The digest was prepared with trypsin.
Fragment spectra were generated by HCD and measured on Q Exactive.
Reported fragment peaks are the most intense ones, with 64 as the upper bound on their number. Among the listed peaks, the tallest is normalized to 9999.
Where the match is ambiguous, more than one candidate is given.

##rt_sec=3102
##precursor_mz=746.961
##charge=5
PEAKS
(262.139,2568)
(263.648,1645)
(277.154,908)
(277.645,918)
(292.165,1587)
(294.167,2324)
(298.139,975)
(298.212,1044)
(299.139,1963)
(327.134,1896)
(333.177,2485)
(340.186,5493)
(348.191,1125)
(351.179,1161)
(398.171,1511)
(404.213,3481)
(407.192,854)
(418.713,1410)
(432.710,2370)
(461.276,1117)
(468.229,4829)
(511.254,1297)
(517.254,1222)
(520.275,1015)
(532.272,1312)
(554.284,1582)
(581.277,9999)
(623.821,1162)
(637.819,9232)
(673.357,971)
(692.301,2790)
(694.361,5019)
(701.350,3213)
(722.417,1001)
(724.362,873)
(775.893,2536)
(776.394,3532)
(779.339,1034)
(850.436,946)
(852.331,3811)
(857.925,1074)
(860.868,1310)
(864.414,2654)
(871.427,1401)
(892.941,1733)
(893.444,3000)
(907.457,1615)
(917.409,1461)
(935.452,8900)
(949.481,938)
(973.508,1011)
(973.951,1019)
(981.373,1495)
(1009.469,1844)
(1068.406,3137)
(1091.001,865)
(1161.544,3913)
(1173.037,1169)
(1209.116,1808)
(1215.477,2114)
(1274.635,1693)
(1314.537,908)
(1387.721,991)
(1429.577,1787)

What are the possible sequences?
RHPYFYAPELLYYAIIYKDVFSEC[Carbamidomethyl]C[Carbamidomethyl]QAADK, firm, 99%

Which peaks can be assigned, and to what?
b9 2+ 581.277, b10 2+ 637.819, b7 935.452, internal PEL 340.186, b11 2+ 694.361, b7 2+ 468.229, b9 1161.544, y7 852.331, b12 2+ M+1 776.394, y4 404.213, b5 701.350, y9 1068.406, b14 2+ M+1 893.444, y6 692.301, b6 864.414, y2 262.139, b12 2+ 775.893, y3 333.177, b6 2+ 432.710, b2 294.167, y10 1215.477, internal YY-CO 299.139, internal YY 327.134, y17 2+ 1009.469, b19 2+ 1209.116, y12 1429.577, b14 2+ 892.941, b10 1274.635, a7 907.457, internal YK 292.165, b4 554.284, internal YYA 398.171, y8 981.373, y15 2+ 917.409, y5 532.272, y14 2+ 860.868, internal LYYA 511.254, b5 2+ 351.179, internal YAI 348.191, internal YAII 461.276, internal AII 298.212, y13 2+ 779.339, y16 2+ 973.951, internal IYKD 520.275, b11 1387.721, internal APE 298.139, a5 673.357, b15 2+ 949.481, b4 2+ 277.645, internal LY 277.154, y11 1314.537, y18 2+ 1091.001, internal YKD 407.192

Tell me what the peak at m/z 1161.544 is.
m/z 1161.544, ion b9, the first 9 residues (RHPYFYAPE), charge 1+.

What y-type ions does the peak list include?
y2, y3, y4, y5, y6, y7, y8, y9, y10, y11, y12, y13, y14, y15, y16, y17 and y18.